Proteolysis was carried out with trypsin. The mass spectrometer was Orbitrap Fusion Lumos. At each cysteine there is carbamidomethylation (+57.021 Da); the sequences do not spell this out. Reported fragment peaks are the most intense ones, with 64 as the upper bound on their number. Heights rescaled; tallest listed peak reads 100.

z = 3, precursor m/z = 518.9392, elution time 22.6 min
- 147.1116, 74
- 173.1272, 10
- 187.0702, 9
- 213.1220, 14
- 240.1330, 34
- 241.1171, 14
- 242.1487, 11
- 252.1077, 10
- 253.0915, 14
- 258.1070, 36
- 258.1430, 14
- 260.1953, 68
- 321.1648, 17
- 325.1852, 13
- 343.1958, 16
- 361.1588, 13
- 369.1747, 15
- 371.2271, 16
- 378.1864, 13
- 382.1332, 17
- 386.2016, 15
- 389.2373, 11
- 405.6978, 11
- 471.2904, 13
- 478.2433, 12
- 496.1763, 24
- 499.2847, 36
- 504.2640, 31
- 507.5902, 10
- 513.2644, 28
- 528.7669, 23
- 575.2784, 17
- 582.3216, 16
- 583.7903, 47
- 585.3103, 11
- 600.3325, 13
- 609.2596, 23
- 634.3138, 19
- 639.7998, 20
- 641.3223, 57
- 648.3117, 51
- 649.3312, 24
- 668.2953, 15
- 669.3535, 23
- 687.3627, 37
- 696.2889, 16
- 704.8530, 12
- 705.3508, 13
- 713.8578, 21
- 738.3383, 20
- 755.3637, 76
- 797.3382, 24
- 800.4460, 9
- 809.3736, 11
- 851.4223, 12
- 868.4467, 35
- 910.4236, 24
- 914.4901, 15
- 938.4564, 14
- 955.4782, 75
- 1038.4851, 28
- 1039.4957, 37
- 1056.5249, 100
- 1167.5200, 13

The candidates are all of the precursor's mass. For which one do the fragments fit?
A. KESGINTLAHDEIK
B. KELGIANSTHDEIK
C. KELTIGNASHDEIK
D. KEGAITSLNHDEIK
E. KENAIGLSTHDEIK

KEGAITSLNHDEIK (D). In terms of matched b and y ions, the counts are 13 for A, 14 for B, 14 for C, 26 for D and 13 for E.

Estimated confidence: 0.99
Matched peaks: 147.1116 [y1+]; 260.1953 [y2+]; 389.2373 [y3+]; 504.2640 [y4+]; 641.3223 [y5+]; 321.1648 [y5++]; 755.3637 [y6+]; 378.1864 [y6++]; 868.4467 [y7+]; 955.4782 [y8+]; 478.2433 [y8++]; 1056.5249 [y9+]; 528.7669 [y9++]; 585.3103 [y10++]; 649.3312 [y12++]; 713.8578 [y13++]; 258.1430 [b2+]; 386.2016 [b4+]; 499.2847 [b5+]; 600.3325 [b6+]; 687.3627 [b7+]; 800.4460 [b8+]; 914.4901 [b9+]; 583.7903 [b11++]; 648.3117 [b12++]; 704.8530 [b13++]; 371.2271 [y3-H2O+]; 738.3383 [y6-NH3+]; 851.4223 [y7-NH3+]; 938.4564 [y8-NH3+]; 1039.4957 [y9-NH3+]; 705.3508 [y13-NH3++]; 240.1330 [b2-H2O+]; 241.1171 [b2-NH3+]; 369.1747 [b4-NH3+]; 582.3216 [b6-H2O+]; 669.3535 [b7-H2O+]; 575.2784 [b11-NH3++]; 639.7998 [b12-NH3++]; 471.2904 [a5+]; 513.2644 [precursor-NH3+++]; 187.0702 [EG internal]; 242.1487 [GAI internal]; 252.1077 [NH internal]; 253.0915 [HD internal]; 258.1070 [EGA internal]; 343.1958 [GAIT internal]; 382.1332 [HDE internal]; 496.1763 [NHDE internal]